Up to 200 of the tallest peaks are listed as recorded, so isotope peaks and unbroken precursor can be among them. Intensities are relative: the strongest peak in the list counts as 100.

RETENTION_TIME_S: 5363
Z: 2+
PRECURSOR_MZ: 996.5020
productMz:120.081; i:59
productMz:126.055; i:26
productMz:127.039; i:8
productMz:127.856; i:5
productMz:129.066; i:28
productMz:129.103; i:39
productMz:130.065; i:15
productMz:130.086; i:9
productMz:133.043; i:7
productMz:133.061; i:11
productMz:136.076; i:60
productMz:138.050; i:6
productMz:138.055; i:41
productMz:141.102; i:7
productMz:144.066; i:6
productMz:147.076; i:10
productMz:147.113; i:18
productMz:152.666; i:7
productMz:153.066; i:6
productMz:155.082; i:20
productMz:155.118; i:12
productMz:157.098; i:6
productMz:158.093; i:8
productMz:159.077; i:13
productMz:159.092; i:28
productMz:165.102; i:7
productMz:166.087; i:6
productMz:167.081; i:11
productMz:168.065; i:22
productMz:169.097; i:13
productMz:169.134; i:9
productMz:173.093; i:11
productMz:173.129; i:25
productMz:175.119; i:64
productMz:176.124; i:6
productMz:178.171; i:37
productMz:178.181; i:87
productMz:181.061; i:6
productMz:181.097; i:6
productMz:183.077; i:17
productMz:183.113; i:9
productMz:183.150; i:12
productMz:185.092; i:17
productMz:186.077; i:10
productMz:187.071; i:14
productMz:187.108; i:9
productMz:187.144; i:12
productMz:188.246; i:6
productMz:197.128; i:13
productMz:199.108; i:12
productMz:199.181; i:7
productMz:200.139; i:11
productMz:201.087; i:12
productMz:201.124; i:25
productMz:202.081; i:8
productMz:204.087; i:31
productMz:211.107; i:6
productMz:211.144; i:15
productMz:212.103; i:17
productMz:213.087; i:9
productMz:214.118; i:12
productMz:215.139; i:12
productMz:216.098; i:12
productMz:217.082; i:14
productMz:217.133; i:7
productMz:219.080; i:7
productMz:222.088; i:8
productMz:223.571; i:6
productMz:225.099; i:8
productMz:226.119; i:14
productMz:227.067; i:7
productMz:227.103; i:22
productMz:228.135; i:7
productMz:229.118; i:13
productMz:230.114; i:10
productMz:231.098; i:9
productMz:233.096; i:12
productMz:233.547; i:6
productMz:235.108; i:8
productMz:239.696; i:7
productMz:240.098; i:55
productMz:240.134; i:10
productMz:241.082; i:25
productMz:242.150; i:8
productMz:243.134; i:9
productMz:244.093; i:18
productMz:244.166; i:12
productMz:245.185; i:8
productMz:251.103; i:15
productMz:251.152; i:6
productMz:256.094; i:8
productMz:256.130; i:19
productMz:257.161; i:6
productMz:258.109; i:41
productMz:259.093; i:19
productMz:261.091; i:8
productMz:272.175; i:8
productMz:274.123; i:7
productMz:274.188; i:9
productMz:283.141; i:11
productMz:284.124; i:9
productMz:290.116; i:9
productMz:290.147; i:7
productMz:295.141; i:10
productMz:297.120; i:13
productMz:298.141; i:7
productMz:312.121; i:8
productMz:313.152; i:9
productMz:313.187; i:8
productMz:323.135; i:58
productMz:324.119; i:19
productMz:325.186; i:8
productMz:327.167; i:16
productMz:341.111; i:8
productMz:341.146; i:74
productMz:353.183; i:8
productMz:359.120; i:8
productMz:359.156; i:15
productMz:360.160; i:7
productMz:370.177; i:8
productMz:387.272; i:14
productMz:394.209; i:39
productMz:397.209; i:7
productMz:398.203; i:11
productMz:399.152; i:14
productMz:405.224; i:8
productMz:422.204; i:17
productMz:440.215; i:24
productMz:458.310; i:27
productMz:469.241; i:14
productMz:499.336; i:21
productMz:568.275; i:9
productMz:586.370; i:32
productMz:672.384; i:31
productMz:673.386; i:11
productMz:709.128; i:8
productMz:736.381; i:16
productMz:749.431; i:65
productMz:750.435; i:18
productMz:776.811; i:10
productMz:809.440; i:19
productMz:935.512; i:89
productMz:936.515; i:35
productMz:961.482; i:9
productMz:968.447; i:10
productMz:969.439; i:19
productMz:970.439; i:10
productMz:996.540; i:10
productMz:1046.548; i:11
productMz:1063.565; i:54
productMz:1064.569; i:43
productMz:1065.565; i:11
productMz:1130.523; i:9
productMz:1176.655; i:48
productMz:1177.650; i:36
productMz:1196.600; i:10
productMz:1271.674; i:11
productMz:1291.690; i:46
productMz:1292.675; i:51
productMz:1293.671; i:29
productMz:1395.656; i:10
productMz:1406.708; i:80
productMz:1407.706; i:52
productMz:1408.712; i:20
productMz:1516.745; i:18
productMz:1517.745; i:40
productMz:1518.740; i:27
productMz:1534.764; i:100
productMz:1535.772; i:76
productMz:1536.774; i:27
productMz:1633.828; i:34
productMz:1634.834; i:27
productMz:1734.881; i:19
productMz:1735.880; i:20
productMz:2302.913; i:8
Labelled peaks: 175.119 -> y1, 274.188 -> y2, 387.272 -> y3, 458.310 -> y4, 586.370 -> y5, 749.431 -> y6, 935.512 -> y7, 1063.565 -> y8, 1176.655 -> y9, 1291.690 -> y10, 1406.708 -> y11, 1534.764 -> y12, 1633.828 -> y13, 1734.881 -> y14, 258.109 -> b2, 359.156 -> b3, 158.093 -> y1-NH3, 257.161 -> y2-NH3, 1046.548 -> y8-NH3, 1516.745 -> y12-H2O, 1517.745 -> y12-NH3, 240.098 -> b2-H2O, 241.082 -> b2-NH3, 341.146 -> b3-H2O, 440.215 -> b4-H2O, 568.275 -> b5-H2O, 230.114 -> a2, 173.129 -> internal-TV-CO, 183.113 -> internal-TV-H2O, 200.139 -> internal-VQ-CO, 201.124 -> internal-TV, 216.098 -> internal-QD-CO, 228.135 -> internal-VQ, 229.118 -> internal-DL, 242.150 -> internal-LQ, 244.093 -> internal-QD, 313.187 -> internal-QAL, 359.120 -> internal-QDD, 136.076 -> immonium Y, 159.092 -> immonium W, 176.124 -> y1 M+1, 360.160 -> b3 M+1, 750.435 -> y6 M+1, 936.515 -> y7 M+1, 1064.569 -> y8 M+1, 1065.565 -> y8 M+2, 1177.650 -> y9 M+1, 1407.706 -> y11 M+1, 1408.712 -> y11 M+2, 1518.740 -> y12-NH3 M+1, 1535.772 -> y12 M+1, 1536.774 -> y12 M+2, 1634.834 -> y13 M+1, 1735.880 -> y14 M+1
Assignment: EQTVQDDLQWYQALVR
Estimated confidence: 0.99
Close rivals: none
Mods: none | Calculated mass: 1990.9749 Da | Intensity explained: 49% | Observed mass: 1990.989 Da

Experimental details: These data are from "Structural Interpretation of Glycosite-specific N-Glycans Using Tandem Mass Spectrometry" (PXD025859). Proteins reduced (DTT), alkylated (iodoacetamide), trypsin digested twice, desalted on C18/HLB; intact glycopeptides enriched by Oasis MAX and/or ZIC-HILIC in different orders; some treated with exoglycosidases; LC-MS/MS on Orbitrap Fusion Lumos with stepped collision energy. The sample: organism: Mus musculus; material: brain; treatment: hexosaminidase. Protease used: trypsin. Note that the data were acquired on Orbitrap Fusion Lumos with HCD fragmentation.